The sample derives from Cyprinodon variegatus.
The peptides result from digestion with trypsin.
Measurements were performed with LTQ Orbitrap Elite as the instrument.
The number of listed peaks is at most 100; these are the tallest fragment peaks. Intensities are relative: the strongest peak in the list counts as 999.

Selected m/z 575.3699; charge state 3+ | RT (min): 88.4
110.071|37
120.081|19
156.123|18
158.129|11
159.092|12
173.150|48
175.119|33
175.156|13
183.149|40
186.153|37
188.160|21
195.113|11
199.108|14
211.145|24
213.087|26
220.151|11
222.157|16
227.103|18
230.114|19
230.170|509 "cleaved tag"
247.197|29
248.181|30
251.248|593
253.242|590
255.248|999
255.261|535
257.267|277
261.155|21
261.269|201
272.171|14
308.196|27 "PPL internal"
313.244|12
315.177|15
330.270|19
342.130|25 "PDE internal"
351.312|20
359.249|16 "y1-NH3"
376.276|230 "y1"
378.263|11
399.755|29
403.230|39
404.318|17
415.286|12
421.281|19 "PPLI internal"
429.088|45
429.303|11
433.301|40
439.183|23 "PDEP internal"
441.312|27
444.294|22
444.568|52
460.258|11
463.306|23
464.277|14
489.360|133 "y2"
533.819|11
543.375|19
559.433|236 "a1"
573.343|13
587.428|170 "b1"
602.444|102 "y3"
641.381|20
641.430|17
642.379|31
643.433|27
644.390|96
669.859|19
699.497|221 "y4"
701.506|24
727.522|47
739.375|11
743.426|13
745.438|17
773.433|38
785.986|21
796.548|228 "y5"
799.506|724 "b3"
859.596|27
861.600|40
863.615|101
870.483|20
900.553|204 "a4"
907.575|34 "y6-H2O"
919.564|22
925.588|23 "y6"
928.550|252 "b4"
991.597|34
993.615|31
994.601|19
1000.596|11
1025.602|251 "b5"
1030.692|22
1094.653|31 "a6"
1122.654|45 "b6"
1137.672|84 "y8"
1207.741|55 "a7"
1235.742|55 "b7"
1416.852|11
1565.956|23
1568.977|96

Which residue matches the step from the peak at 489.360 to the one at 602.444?
It works out to 113.084, which fits leucine or isoleucine (L/I) (residue mass 113.084).

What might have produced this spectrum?
(tmt)-K(tmt)PDEPPLIK(tmt) (0.99)